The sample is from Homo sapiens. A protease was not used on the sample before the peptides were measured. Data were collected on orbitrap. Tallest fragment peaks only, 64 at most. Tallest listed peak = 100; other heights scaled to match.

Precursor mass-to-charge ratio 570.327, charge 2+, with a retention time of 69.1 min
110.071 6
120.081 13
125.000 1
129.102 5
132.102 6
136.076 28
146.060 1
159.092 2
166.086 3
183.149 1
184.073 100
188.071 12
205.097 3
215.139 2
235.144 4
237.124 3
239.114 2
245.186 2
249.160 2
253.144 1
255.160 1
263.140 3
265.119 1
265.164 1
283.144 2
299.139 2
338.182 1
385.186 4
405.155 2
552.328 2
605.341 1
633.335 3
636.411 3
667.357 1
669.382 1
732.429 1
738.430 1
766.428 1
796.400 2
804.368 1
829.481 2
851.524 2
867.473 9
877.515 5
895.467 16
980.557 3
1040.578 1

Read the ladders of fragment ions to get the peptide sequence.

Converting the precursor at m/z 570.327 (2+) to neutral mass gives 1138.639 Da.

y-ion series, C-terminus onward, starting at 19.018 (water plus a proton):
y1 132.102: +113.084 = L/I
y2 245.186: +113.084 = L/I
y(n) 877.515: +632.329 = a gap of unknown composition
y(n) 1040.578: +163.063 = Y
Intact peptide (MH+) less the final y ion: 99.07 = V

From a start of one proton (1.007), the b ions read from the N-terminal end:
b2 263.140: +262.133 = tentatively V + Y, order unknown
b(n) 667.357: +404.217 = a gap of unknown composition
b(n) 766.428: +99.071 = V
b(n) 895.467: +129.039 = E
MH+ minus water minus the last b ion: 226.17 = a mass that would fit L/I + L/I

Putting the steps together: VY[404.217]VELL. This is not a full sequence. Leu and Ile weigh the same, so both are written L.

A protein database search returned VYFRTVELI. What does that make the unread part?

FRT weighs 404.217, for the gap of 404.217.
Peptide mass: 1138.639 Da (calculated).

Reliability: very strong, 99%
Peaks accounted for: 136.076 is Y immonium, 895.467 is b7, 120.081 is F immonium, 867.473 is a7, 132.102 is y1, 877.515 is y7, 235.144 is a2, 263.140 is b2, 245.186 is y2, 738.430 is a6, 667.357 is b5, 766.428 is b6, 1040.578 is y8